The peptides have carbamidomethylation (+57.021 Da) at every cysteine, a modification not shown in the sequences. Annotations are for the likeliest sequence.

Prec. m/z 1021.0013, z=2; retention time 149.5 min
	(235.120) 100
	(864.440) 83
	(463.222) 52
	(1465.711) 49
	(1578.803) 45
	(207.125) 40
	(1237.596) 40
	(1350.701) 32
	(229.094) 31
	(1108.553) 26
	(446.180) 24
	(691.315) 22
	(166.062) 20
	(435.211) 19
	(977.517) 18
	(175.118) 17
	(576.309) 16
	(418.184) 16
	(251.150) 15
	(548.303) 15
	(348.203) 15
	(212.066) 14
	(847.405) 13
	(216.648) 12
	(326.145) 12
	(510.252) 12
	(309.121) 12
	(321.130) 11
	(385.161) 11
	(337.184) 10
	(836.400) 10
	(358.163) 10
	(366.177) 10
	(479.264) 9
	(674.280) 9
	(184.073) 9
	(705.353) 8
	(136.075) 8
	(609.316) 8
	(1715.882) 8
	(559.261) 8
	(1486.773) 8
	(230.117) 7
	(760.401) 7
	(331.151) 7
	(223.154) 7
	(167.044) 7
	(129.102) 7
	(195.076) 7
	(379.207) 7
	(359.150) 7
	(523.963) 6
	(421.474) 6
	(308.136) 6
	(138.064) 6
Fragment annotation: {"175.12": "y1+", "207.13": "int(PH-CO)", "212.07": "b2-NH3+", "223.15": "int(HL-CO)", "229.09": "b2+", "235.12": "int(PH)", "251.15": "int(HL)", "308.14": "b3-H2O+", "309.12": "b3-NH3+", "326.15": "b3+", "348.20": "int(PHL)", "358.16": "int(DIE)", "366.18": "int(HLD)", "379.21": "y3+", "446.18": "b4-NH3+", "479.26": "int(HLDI)", "510.25": "y4+", "559.26": "b5-NH3+", "576.31": "int(PHLDI)", "609.32": "y5+", "674.28": "b6-NH3+", "691.32": "b6+", "705.35": "int(PHLDIE)", "847.41": "y8-NH3+", "864.44": "y8+", "977.52": "y9+", "1108.55": "y10+", "1237.60": "y11+", "1350.70": "y12+", "1465.71": "y13+", "1578.80": "y14+", "1715.88": "y15+"}
Possible identities:
- NNPHLDIEMLPASVMFGR (0.99)
Formula: C89H141N25O26S2 | Precursor error: -2.0 ppm | Cleavages seen: 13 of 17 | Source protein: Glycerol-3-phosphate acyltransferase (plsB, B4EYR5) | Taxon: Proteus mirabilis | Order taken from the database: P11-S13, F16-G17

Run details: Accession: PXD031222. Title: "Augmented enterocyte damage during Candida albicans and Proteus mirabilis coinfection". The study covers Candida albicans and Proteus mirabilis HI4320. Recorded for this sample: strain: HI4320; medium: KBM cell culture medium; treatment: none (unconditioned medium); time: 5 h. The proteins had been digested by trypsin. Instrument: Q Exactive HF.